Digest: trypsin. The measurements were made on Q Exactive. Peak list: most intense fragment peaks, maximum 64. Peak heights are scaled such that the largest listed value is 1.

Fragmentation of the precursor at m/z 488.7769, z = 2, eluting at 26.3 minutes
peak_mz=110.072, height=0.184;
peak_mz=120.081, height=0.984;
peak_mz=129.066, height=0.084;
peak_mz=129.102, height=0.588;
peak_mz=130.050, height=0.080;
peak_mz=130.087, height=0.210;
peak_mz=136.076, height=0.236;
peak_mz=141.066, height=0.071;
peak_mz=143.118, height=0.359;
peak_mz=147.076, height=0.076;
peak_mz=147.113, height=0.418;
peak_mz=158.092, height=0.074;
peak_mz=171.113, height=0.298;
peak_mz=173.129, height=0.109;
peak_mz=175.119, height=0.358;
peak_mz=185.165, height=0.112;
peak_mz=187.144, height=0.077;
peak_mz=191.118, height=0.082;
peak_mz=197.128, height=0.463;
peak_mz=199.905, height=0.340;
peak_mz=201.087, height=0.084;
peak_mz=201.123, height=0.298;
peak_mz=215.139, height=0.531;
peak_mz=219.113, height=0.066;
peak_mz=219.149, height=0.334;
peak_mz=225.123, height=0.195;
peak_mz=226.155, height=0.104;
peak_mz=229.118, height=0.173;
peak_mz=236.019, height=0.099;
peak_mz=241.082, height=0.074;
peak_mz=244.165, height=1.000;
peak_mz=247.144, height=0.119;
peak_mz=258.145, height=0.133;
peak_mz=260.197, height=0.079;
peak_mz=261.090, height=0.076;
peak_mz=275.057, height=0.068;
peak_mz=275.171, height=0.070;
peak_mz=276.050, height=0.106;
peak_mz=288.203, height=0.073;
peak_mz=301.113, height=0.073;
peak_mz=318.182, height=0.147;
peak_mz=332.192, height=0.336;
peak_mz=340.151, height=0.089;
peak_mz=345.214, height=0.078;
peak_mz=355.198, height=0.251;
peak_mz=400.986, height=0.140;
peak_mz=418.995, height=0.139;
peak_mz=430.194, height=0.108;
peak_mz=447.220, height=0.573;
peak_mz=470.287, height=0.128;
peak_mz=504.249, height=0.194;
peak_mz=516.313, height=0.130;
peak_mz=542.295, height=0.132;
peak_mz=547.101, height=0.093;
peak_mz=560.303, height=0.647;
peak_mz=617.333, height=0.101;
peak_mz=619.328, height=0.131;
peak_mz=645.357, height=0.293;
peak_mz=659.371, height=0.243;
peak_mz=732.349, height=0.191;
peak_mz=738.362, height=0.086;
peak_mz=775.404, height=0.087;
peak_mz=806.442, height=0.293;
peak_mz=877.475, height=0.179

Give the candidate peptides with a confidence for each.
VAFVLN[+0.9840]GQK (prob. 99%)

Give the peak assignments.
imm(F) = 120.081, y1-H2O = 129.102, y1-NH3 = 130.087, a2 = 143.118, y1 = 147.113, b2 = 171.113, y2-NH3 = 258.145, y2 = 275.171, internal-N[+0.9840]GQ = 301.113, b3 = 318.182, y3 = 332.192, y4-NH3 = 430.194, y4 = 447.220, y5 = 560.303, b6 = 645.357, y6 = 659.371, y7 = 806.442, y8 = 877.475

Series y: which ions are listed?
y1, y2, y3, y4, y5, y6, y7 and y8.

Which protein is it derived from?
Apolipophorins (LOC408961, A0A7M7SQ18), residues 1138 to 1146.

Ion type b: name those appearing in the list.
b2, b3 and b6.